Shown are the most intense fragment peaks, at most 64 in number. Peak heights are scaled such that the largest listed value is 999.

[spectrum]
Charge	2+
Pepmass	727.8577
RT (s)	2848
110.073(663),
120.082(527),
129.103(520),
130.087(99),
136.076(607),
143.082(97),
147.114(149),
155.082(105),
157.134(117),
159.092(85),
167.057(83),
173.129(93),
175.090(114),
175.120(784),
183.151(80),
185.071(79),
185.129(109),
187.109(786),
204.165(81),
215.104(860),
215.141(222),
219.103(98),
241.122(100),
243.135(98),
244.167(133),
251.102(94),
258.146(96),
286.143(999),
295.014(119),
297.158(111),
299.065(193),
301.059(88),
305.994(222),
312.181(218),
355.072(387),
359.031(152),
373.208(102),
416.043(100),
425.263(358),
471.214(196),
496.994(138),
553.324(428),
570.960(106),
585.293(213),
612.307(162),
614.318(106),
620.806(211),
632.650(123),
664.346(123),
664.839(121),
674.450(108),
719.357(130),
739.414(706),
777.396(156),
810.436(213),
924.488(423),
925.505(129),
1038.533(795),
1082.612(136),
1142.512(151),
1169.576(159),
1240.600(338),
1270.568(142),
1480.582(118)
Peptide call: DVAMNNAWQLHR - 99%
Chemical formula: C62H95N21O18S; Calculated mass: 1453.6885 Da; Mass error: +8.5 ppm; Intensity explained: 54%; Backbone bonds with an ion: 10 of 11; Protein match: PiggyBac transposable element-derived protein 1 (PGBD1, Q96JS3); Protein positions: 768-779; Neutral mass: 1453.701 Da; Residues whose order the peaks leave open: D1-V2
Labelled peaks:
- 110.073: Imm-H
- 159.092: Imm-W
- 175.120: y(1)
- 187.109: a(2)
- 215.104: b(2)
- 258.146: a(3)
- 286.143: b(3)
- 312.181: y(2)
- 425.263: y(3)
- 553.324: y(4)
- 585.293: y(9)^2
- 620.806: y(10)^2
- 739.414: y(5)
- 810.436: y(6)
- 924.488: y(7)
- 1038.533: y(8)
- 1169.576: y(9)
- 1240.600: y(10)

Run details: Organism: Homo sapiens. Fragmentation used: HCD.